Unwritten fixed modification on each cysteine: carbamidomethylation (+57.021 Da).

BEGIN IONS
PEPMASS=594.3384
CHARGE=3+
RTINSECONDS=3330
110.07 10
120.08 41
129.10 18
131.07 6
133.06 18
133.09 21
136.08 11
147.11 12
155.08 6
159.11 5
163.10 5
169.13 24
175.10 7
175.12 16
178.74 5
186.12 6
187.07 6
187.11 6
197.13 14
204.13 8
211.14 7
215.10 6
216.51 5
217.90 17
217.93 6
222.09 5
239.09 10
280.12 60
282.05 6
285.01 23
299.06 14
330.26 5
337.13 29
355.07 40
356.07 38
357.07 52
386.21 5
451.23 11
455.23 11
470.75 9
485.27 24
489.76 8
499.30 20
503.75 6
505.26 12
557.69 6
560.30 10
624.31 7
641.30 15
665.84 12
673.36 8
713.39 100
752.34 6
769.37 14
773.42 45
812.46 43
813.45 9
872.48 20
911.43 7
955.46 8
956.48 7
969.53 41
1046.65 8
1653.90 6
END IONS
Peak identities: 175.12 (y1 +R), 773.42 (y7), 872.48 (y8 +V), 969.53 (y9 +P), 485.27 (y9^2), 386.21 (b4), 499.30 (b5 +I), 713.39 (b7 +VD), 812.46 (b8 +V)
Candidates: {"RTGAIVDVPVGEELLGR": "90%"}
Modified residues: none | Formula: C77H133N23O25 | Precursor mass error: +5.1 ppm | Explained intensity: 30% | Bond coverage: 7 of 16 | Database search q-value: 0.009 | From protein: ATP synthase F(1) complex subunit alpha, mitochondrial (ATP5F1A, P25705) | Protein positions: 133-149 | Taxon: Homo sapiens | Observed mass: 1779.993 Da | Residues the ladder does not order: R1-A4, V6-D7, G11-G16

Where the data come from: Sampled organism(s): Homo sapiens. Cleavage enzyme: trypsin. The instrument was Q Exactive, and the fragmentation method was HCD.